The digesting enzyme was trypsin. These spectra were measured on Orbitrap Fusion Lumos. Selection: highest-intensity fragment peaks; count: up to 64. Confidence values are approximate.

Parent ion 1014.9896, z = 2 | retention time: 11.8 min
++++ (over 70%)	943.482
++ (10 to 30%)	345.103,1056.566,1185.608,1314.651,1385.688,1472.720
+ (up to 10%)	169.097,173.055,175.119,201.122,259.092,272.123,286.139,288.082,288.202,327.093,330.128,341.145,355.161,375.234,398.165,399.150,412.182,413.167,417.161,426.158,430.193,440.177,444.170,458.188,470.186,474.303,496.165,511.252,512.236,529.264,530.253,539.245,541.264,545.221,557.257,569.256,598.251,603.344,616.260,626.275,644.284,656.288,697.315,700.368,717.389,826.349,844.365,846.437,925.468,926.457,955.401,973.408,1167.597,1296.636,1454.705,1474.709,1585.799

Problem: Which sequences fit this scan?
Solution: VGDGDLSAEEIPENEVSLR
Probability: 0.99
Lower-ranked matches: -

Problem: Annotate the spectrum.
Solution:
* 943.48 = y8
* 1472.72 = y13
* 1385.69 = y12
* 1056.57 = y9
* 1314.65 = y11
* 1185.61 = y10
* 345.10 = int GDGD
* 717.39 = y6
* 444.17 = b5
* 470.19 = int PENE
* 474.30 = y4
* 175.12 = y1
* 926.46 = y8-NH3
* 426.16 = b5-H2O
* 1585.80 = y14
* 375.23 = y3
* 288.08 = int DGD
* 569.26 = int PENEV
* 430.19 = int NEVS
* 1454.71 = y13-H2O
* 973.41 = b10
* 1296.64 = y11-H2O
* 1167.60 = y10-H2O
* 846.44 = y7
* 173.06 = int GD
* 529.26 = a6
* 557.26 = b6
* 603.34 = y5
* 417.16 = int SAEE
* 341.15 = int PEN
* 272.12 = b3
* 286.14 = int GDL
* 626.28 = b7-H2O
* 539.25 = b6-H2O
* 955.40 = b10-H2O
* 844.37 = b9
* 697.32 = b8-H2O
* 330.13 = int AEE
* 925.47 = y8-H2O
* 259.09 = int EE
* 201.12 = int LS
* 656.29 = int PENEVS
* 700.37 = y6-NH3
* 288.20 = y2
* 826.35 = b9-H2O
* 644.28 = b7